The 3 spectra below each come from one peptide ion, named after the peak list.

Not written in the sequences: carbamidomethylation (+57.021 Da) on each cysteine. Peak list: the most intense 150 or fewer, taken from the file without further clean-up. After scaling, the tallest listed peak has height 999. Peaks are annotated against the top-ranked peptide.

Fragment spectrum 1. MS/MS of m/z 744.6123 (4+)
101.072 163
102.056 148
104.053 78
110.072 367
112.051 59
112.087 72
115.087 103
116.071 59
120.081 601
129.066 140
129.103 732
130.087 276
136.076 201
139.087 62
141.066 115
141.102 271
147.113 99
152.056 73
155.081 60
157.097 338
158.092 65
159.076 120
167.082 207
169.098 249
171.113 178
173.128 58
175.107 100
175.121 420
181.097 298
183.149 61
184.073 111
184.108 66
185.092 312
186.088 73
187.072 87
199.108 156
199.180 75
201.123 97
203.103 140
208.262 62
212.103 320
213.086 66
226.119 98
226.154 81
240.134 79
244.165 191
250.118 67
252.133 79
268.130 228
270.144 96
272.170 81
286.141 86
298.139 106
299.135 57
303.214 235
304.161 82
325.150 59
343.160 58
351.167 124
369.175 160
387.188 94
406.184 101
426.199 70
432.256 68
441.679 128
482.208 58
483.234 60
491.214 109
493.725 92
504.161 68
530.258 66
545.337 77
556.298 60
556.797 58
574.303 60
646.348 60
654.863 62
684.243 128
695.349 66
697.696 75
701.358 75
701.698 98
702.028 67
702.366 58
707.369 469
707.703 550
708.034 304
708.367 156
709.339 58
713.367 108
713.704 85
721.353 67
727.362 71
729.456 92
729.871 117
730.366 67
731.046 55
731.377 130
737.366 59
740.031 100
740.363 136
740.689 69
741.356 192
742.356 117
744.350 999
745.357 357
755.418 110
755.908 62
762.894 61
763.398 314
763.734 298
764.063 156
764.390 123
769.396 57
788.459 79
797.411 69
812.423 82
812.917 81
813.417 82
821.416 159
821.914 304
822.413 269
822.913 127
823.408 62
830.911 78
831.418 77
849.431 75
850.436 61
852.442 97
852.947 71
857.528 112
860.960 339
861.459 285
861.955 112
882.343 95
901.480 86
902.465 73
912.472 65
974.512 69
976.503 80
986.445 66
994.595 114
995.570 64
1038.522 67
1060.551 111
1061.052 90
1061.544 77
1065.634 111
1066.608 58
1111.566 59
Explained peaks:
175.121: y1
303.214: y2
432.256: y3
545.337: y4
729.456: y6
857.528: y7
994.595: y8
1065.634: y9
654.863: y12++
755.418: y14++
812.423: y15++
860.960: y16++
574.303: y16+++
186.088: b2
504.161: b4
646.348: y12-NH3++
852.442: y16-NH3++
406.184: b4-H3PO4
684.243: b6-H2O
351.167: b7-H3PO4++
882.343: b8-H2O
441.679: b8-H2O++
491.214: b9-H2O++
158.092: a2
299.135: int PNS
101.072: immonium Q
102.056: immonium E
110.072: immonium H
112.087: immonium R-NH3
852.947: y16-NH3++ 13C
861.459: y16++ 13C
861.955: y16++ 13C2
Matches:
1. NAHT[Phospho]PTPTVAGQPNSNGSVAHQAIIEKR - probable, 90%
Modifications: phosphorylation on T4 | Precursor mass error: -7.0 ppm | Explained intensity: 20% | Taxon: Neurospora crassa | Neutral mass: 2974.420 Da

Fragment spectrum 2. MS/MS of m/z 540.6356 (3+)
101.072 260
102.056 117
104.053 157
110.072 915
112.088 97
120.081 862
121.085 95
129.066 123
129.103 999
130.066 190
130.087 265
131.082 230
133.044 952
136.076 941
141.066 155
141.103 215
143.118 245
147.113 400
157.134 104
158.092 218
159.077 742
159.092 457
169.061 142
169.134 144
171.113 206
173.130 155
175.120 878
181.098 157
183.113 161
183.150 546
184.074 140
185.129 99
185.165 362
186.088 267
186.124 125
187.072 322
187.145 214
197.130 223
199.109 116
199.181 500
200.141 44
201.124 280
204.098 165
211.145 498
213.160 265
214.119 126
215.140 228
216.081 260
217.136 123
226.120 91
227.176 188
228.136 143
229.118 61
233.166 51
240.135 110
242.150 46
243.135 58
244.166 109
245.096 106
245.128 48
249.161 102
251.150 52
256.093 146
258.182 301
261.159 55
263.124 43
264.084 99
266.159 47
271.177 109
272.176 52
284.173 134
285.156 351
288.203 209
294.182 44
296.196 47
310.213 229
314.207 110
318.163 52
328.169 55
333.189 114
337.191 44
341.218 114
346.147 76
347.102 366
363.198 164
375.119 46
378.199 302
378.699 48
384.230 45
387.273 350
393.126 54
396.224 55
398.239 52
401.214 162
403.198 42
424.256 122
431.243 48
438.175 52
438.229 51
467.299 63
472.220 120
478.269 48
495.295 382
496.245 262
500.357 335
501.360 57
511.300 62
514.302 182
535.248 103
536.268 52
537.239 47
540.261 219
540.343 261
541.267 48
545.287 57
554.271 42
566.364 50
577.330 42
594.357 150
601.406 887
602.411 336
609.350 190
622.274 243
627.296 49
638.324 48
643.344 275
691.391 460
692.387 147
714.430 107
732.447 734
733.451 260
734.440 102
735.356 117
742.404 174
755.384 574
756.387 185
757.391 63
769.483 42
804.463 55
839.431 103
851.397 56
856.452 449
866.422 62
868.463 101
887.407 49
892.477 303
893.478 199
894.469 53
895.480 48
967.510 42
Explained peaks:
147.113: y1
284.173: y2
511.300: y4
755.384: y6
378.199: y6++
868.463: y7
159.077: b2
129.103: y1-H2O
130.087: y1-NH3
691.391: y6-CH4SO
141.066: b2-H2O
131.082: a2
228.136: a3
101.072: immonium Q
104.053: immonium M
110.072: immonium H
378.699: y6++ 13C
756.387: y6 13C
757.391: y6 13C2
Matches:
1. ASPLVNAVIPM[Oxidation]VQHK - probable, 90%
Modifications: oxidation on M11 | Precursor mass error: -0.9 ppm | Explained intensity: 21% | Taxon: Neurospora crassa | Neutral mass: 1618.885 Da

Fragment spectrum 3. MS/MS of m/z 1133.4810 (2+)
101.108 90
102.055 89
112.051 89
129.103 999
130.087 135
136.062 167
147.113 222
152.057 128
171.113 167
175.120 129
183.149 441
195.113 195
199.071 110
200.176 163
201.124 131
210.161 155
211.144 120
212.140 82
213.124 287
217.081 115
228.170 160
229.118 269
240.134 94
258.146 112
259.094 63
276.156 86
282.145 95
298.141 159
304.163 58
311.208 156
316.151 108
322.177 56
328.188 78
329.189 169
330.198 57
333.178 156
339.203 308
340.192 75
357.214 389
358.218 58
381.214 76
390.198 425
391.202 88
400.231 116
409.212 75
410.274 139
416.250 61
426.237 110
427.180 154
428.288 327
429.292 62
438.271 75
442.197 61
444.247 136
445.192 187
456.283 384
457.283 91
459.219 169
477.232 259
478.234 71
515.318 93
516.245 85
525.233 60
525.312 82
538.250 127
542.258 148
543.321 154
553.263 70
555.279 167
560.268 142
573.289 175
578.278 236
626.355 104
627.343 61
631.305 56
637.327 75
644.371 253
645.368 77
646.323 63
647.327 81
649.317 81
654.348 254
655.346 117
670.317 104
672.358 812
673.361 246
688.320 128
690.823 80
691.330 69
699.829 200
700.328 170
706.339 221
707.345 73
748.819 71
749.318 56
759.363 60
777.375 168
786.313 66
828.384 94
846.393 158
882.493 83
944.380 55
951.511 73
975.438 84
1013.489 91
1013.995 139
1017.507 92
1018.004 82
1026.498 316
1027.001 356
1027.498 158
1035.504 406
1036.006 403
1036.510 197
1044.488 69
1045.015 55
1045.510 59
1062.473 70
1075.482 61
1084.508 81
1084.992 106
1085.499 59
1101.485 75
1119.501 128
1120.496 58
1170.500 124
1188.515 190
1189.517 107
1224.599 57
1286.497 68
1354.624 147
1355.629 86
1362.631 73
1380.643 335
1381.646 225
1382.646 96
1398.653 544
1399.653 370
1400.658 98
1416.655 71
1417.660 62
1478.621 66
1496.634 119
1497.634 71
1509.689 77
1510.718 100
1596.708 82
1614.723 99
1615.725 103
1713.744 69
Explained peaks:
147.113: y1
276.156: y2
333.178: y3
390.198: y4
477.232: y5
578.278: y6
649.317: y7
706.339: y8
777.375: y9
944.380: y10
228.170: b2
357.214: b3
456.283: b4
672.358: b6
882.493: b8
129.103: y1-H2O
130.087: y1-NH3
258.146: y2-H2O
316.151: y3-NH3
459.219: y5-H2O
560.268: y6-H2O
631.305: y7-H2O
759.363: y9-H2O
846.393: y10-H3PO4
975.438: y11-H3PO4
1062.473: y12-H3PO4
1119.501: y13-H3PO4
1286.497: y14-H3PO4
1496.634: y16-H3PO4
748.819: y16-H3PO4++
210.161: b2-H2O
211.144: b2-NH3
339.203: b3-H2O
438.271: b4-H2O
654.348: b6-H2O
951.511: b9-H3PO4
101.108: a1
200.176: a2
428.288: a4
328.188: int VEV
445.192: int EVSE
102.055: immonium E
358.218: b3 13C
391.202: y4 13C
429.292: a4 13C
457.283: b4 13C
478.234: y5 13C
655.346: b6-H2O 13C
673.361: b6 13C
707.345: y8 13C
749.318: y16-H3PO4++ 13C
1120.496: y13-H3PO4 13C
1497.634: y16-H3PO4 13C
Matches:
1. KVEVSEPLS[Phospho]GSES[Phospho]AGATSGGEK - probable, 95%
Modifications: phosphorylation on S9 and phosphorylation on S13 | Precursor mass error: +1.0 ppm | Explained intensity: 41% | Taxon: Neurospora crassa | Neutral mass: 2264.947 Da

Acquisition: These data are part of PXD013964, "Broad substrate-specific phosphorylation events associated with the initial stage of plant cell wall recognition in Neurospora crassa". The sample under study is from Neurospora crassa. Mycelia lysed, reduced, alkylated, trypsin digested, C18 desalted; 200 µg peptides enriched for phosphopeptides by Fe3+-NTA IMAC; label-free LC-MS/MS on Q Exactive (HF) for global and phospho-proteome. The protease here was trypsin.